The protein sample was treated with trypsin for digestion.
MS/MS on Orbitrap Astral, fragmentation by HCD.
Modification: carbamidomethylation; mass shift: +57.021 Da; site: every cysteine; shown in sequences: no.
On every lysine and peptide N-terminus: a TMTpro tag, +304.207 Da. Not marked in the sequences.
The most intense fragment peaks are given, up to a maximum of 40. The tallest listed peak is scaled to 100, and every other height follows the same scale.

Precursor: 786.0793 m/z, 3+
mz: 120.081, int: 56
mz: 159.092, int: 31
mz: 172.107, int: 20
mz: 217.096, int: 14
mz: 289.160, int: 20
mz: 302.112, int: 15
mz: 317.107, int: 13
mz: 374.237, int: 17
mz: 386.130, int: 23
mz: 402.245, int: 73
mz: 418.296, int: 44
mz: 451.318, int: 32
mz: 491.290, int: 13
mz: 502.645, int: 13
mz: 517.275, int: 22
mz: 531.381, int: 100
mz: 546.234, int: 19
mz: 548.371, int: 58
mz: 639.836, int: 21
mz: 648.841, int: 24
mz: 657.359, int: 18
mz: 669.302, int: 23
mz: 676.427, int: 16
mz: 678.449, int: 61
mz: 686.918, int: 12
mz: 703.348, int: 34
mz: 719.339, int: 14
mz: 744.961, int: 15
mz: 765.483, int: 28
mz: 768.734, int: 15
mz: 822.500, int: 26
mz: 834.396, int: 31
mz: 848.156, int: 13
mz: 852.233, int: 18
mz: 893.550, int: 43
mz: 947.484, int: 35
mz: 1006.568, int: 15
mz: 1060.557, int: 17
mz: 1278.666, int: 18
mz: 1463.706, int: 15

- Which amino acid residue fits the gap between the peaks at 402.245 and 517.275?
  The difference is 115.030, which corresponds to aspartate (D), residue mass 115.027.

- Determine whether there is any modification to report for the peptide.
  No reportable modification.

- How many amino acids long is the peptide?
  Peptide length = 19 residues.

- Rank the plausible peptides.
  1) LLFSGASDNSIIMWDIGGR (prob. 99%)

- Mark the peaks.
  531.381	b2
402.245	y4
678.449	b3
120.081	imm F
418.296	b1
893.550	b6
947.484	y8
703.348	y6
834.396	y7
159.092	imm W
765.483	b4
822.500	b5
517.275	y5
289.160	y3
546.234	IMWD internal
1278.666	b10-H2O
1060.557	y9
1463.706	y13
302.112	WD internal
317.107	SDN internal

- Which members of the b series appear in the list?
  b1, b2, b3, b4, b5 and b6.

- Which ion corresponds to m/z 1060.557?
  m/z 1060.557 is y9: the last 9 residues (IIMWDIGGR), charge 1+.

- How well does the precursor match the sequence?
  The calculated m/z is 786.0812, so the error is -2.4 ppm.